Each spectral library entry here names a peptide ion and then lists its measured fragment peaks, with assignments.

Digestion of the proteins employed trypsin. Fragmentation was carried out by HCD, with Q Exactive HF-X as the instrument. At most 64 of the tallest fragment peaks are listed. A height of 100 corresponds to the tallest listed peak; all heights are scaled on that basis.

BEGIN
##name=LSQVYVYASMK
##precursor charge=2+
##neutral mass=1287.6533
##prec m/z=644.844
1) 101.073  83 "Q immonium"
2) 113.073  27
3) 120.083  22
4) 129.068  7
5) 129.104  14 "y1-18"
6) 136.078  42 "Y immonium"
7) 147.115  19 "y1"
8) 155.120  7
9) 161.077  21
10) 173.131  33 "a2"
11) 175.122  19
12) 183.115  16 "b2-18"
13) 187.147  27
14) 189.072  21
15) 191.121  21
16) 199.074  7
17) 200.142  19
18) 201.127  22 "b2"
19) 215.142  7
20) 216.101  33
21) 217.085  19
22) 219.116  14
23) 228.138  11
24) 235.147  8
25) 243.112  10
26) 245.081  22
27) 251.106  13
28) 263.142  12
29) 278.158  10 "y2"
30) 279.100  9
31) 300.924  8
32) 304.100  32
33) 311.176  35 "b3-18"
34) 315.170  11 "internal SQV"
35) 328.118  19
36) 329.187  28 "b3"
37) 346.130  10
38) 365.189  30 "y3"
39) 374.223  8
40) 427.183  7
41) 428.260  9 "b4"
42) 436.229  25 "y4"
43) 499.330  15
44) 503.264  14
45) 535.779  25 "y9-18^2"
46) 574.303  44
47) 599.294  54 "y5"
48) 648.320  16
49) 673.372  40
50) 698.364  35 "y6"
51) 743.904  12
52) 814.485  14
53) 820.443  26
54) 821.446  46
55) 861.430  100 "y7"
56) 890.460  8
57) 960.499  49 "y8"
58) 984.509  16
59) 1071.553  14
60) 1074.588  16
61) 1088.558  12 "y9"
62) 1099.542  19
63) 1145.628  10
64) 1175.595  17 "y10"
END
ID confidence: 99%

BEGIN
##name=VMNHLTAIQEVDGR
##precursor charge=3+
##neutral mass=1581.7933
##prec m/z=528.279
1) 101.073  26 "Q immonium"
2) 110.073  40 "H immonium"
3) 120.083  26
4) 129.068  15
5) 129.104  35
6) 143.120  23
7) 147.115  16
8) 155.084  43
9) 171.115  19
10) 175.122  22 "y1"
11) 200.106  68
12) 204.137  66
13) 225.101  11
14) 232.144  100 "y2"
15) 235.121  15
16) 249.163  12
17) 256.133  24
18) 271.143  20
19) 271.179  44
20) 299.176  28
21) 320.176  12
22) 338.186  13
23) 342.219  15
24) 343.172  30 "y6-18^2"
25) 347.172  47 "y3"
26) 351.697  29
27) 352.695  16
28) 370.213  27
29) 373.224  29
30) 403.221  13
31) 428.727  100
32) 446.242  49 "y4"
33) 472.244  36
34) 491.232  14
35) 511.267  15
36) 520.271  34
37) 557.276  14 "y5-18"
38) 569.312  43
39) 570.286  14
40) 575.287  91 "y5"
41) 587.324  13
42) 588.284  34
43) 595.311  17 "b5"
44) 625.320  12
45) 653.315  16
46) 660.303  15
47) 668.389  50
48) 678.346  12 "b6-18"
49) 685.386  12
50) 686.297  35
51) 689.334  15
52) 696.359  17 "b6"
53) 702.388  17
54) 703.346  65 "y6"
55) 704.359  21
56) 719.386  41
57) 731.343  14
58) 739.420  94
59) 749.386  36 "b7-18"
60) 757.433  39
61) 767.398  64 "b7"
62) 853.438  13
63) 880.484  20 "b8"
64) 960.494  21
END
ID confidence: 99%

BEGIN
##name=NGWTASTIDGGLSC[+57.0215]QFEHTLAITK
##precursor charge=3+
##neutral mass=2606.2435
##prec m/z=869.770
1) 129.104  8 "y1-18"
2) 130.068  11
3) 133.088  29
4) 147.115  11 "y1"
5) 159.094  100 "W immonium"
6) 171.152  12
7) 172.074  14 "b2"
8) 177.115  13
9) 183.152  10
10) 199.147  18
11) 228.138  11 "internal GGL"
12) 244.169  15
13) 248.164  29 "y2"
14) 270.185  46
15) 272.128  11
16) 300.957  7
17) 313.227  8
18) 327.208  14
19) 330.165  8 "a3"
20) 341.128  10 "b3-17"
21) 341.221  15
22) 341.263  9
23) 343.166  7 "internal IDGG"
24) 358.156  62 "b3"
25) 361.250  13 "y3"
26) 369.255  11
27) 385.215  12
28) 412.297  8
29) 426.276  9
30) 432.288  13 "y4"
31) 440.292  36
32) 441.192  8 "b4-18"
33) 459.207  11 "b4"
34) 511.364  8
35) 539.364  10
36) 543.359  18
37) 599.800  10
38) 600.305  16
39) 646.423  8 "y6"
40) 717.866  7 "y12^2"
41) 776.929  12
42) 777.426  29
43) 783.482  9 "y7"
44) 831.434  19 "y15^2"
45) 888.947  21 "y16^2"
46) 913.550  11
47) 927.543  10
48) 945.490  13 "y17^2"
49) 955.431  12
50) 955.954  13
51) 956.446  21
52) 996.015  15 "y18^2"
53) 998.574  16
54) 1039.533  28 "y19^2"
55) 1059.591  9 "y9"
56) 1075.047  23 "y20^2"
57) 1125.574  38 "y21^2"
58) 1198.595  50
59) 1199.596  66
60) 1240.706  14
61) 1347.681  7 "y11"
62) 1368.696  11
63) 1369.709  20
64) 1434.729  14 "y12"
END
ID confidence: 99%

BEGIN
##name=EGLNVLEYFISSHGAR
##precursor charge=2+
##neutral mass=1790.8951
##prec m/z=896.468
1) 133.088  8
2) 169.136  11
3) 175.122  11 "y1"
4) 186.127  12 "internal NV-28"
5) 187.074  16 "b2"
6) 197.132  19
7) 214.122  13 "internal NV"
8) 228.138  15 "internal LN"
9) 254.154  10
10) 275.211  7
11) 282.149  12 "b3-18"
12) 282.186  6
13) 285.160  10 "internal GLN"
14) 296.201  6
15) 300.160  15 "b3"
16) 303.182  17 "y3"
17) 327.208  9 "internal LNV"
18) 351.172  10
19) 354.210  6
20) 368.198  8
21) 369.182  8
22) 384.231  9 "internal GLNV"
23) 396.194  28 "b4-18"
24) 397.180  13 "b4-17"
25) 400.188  7
26) 414.205  31 "b4"
27) 415.203  6
28) 440.245  12 "y4"
29) 450.242  13
30) 467.268  10
31) 468.253  25
32) 485.279  18 "a5"
33) 495.263  51 "b5-18"
34) 496.253  29 "b5-17"
35) 513.274  33 "b5"
36) 527.278  20 "y5"
37) 563.330  6
38) 581.338  11
39) 608.353  8 "b6-18"
40) 609.336  9 "b6-17"
41) 614.310  55 "y6"
42) 626.362  9 "b6"
43) 640.334  6 "y11^2"
44) 703.443  6
45) 727.396  42 "y7"
46) 737.396  7 "b7-18"
47) 738.386  6
48) 746.888  6 "y13^2"
49) 747.391  7 "y13^2 13C"
50) 755.406  6 "b7"
51) 760.448  8
52) 800.974  20
53) 801.475  29
54) 874.466  60 "y8"
55) 887.463  7 "prec-18^2"
56) 887.963  12 "prec-17^2"
57) 948.576  6
58) 949.068  10
59) 1037.532  73 "y9"
60) 1148.566  7 "y10-18"
61) 1166.576  90 "y10"
62) 1279.663  100 "y11"
63) 1378.732  16 "y12"
64) 1492.771  7 "y13"
END
ID confidence: 99%

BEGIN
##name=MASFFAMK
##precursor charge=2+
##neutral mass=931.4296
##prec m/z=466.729
1) 104.055  100 "M immonium"
2) 110.073  6
3) 120.083  35 "F immonium"
4) 127.088  4
5) 129.104  14 "y1-18"
6) 130.071  40
7) 130.087  11 "y1-17"
8) 147.115  21 "y1"
9) 149.076  7
10) 157.135  4
11) 158.065  7
12) 158.095  6
13) 175.093  90 "a2"
14) 175.121  69
15) 183.152  26
16) 199.184  8
17) 203.088  33 "b2"
18) 207.116  8 "internal SF-28"
19) 211.148  7
20) 219.115  4 "internal FA"
21) 219.153  13
22) 233.168  5
23) 235.111  10 "internal SF"
24) 247.147  4
25) 260.146  3 "y2-18"
26) 264.087  3
27) 278.158  24 "y2"
28) 288.137  5
29) 290.122  5 "b3"
30) 292.083  18
31) 295.147  3 "internal FF"
32) 300.933  10
33) 318.127  22
34) 335.689  4
35) 336.191  12
36) 349.196  23 "y3"
37) 366.188  6 "internal FFA"
38) 375.186  21
39) 382.182  17 "internal SFF"
40) 425.223  5
41) 431.158  12
42) 432.155  4
43) 435.208  6
44) 442.729  3
45) 449.167  19
46) 453.219  25 "internal ASFF"
47) 491.236  4
48) 496.266  26 "y4"
49) 506.246  6
50) 524.257  6
51) 536.328  6
52) 609.345  22
53) 643.334  11 "y5"
54) 651.357  4
55) 670.375  4
56) 671.376  8
57) 706.388  7
58) 722.395  22
59) 730.370  64 "y6"
60) 756.415  6
61) 783.397  10 "y7-18"
62) 801.408  58 "y7"
63) 811.384  3
64) 835.484  6
END
ID confidence: 99%

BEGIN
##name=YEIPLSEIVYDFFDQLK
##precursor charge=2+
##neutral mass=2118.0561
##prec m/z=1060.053
1) 120.082  2 "F immonium"
2) 129.104  2 "y1-18"
3) 136.078  12 "Y immonium"
4) 147.115  4 "y1"
5) 183.152  28 "internal IP-28"
6) 200.203  4
7) 211.147  21 "internal IP"
8) 217.085  2 "internal SE"
9) 218.215  2
10) 256.267  3
11) 260.200  5 "y2"
12) 265.122  26 "a2"
13) 280.170  4 "internal PLS-18"
14) 293.117  100 "b2"
15) 298.181  12 "internal PLS"
16) 300.940  5
17) 324.233  2 "internal IPL"
18) 330.171  6 "internal LSE"
19) 368.187  2
20) 369.099  2
21) 370.250  2 "y3-18"
22) 371.236  3 "y3-17"
23) 388.260  6 "y3"
24) 390.174  2
25) 399.232  3
26) 406.204  10 "b3"
27) 409.214  8
28) 427.225  25 "internal PLSE"
29) 429.239  3 "internal SEIV"
30) 474.266  2
31) 503.285  7 "y4"
32) 512.316  9
33) 522.300  4
34) 540.311  23 "internal PLSEI"
35) 590.292  2
36) 611.383  2
37) 616.338  2 "b5"
38) 639.380  13 "internal PLSEIV"
39) 650.361  7 "y5"
40) 651.354  2
41) 703.377  3 "b6"
42) 719.329  3
43) 797.431  14 "y6"
44) 802.445  3
45) 814.407  2 "b7-18"
46) 832.423  6 "b7"
47) 848.445  5 "y14-18^2"
48) 857.452  30 "y14^2"
49) 912.459  18 "y7"
50) 913.999  6 "y15^2"
51) 917.484  4
52) 945.510  3 "b8"
53) 1023.554  2
54) 1041.564  6
55) 1042.551  7
56) 1075.524  37 "y8"
57) 1174.595  38 "y9"
58) 1287.682  17 "y10"
59) 1326.632  3
60) 1388.634  2
61) 1416.723  10 "y11"
62) 1503.757  24 "y12"
63) 1616.835  6 "y13"
64) 1713.897  28 "y14"
END
ID confidence: 99%